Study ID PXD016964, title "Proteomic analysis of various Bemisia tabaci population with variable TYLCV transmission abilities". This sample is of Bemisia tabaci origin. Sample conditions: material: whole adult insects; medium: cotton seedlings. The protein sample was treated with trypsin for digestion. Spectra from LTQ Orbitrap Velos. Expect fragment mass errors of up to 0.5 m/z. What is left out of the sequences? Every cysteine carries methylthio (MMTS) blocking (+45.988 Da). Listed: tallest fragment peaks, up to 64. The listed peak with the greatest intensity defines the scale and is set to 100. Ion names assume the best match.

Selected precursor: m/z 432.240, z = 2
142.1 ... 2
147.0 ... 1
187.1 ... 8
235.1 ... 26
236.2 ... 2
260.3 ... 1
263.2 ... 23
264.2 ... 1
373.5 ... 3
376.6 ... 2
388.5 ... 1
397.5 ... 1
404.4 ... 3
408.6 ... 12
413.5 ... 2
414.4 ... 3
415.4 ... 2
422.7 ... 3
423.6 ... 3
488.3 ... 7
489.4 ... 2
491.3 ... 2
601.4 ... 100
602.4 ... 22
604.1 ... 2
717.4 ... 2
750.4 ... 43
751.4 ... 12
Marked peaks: y(5) 601.4, y(6) 750.4, a(2) 235.1, b(2) 263.2, y(5) iso1 602.4, y(6) iso1 751.4, y(4) 488.3, y(3) 373.5, b(4) 491.3, b(6) 717.4, y(4) iso1 489.4, y(2) 260.3
Interpretation: ICLDILK
Confidence: 0.98
Modifications: only the fixed ones | Formula: C38H70N8O10S2 | Calculated mass: 862.4656 Da | Matched intensity: 84% | Neutral mass: 862.465 Da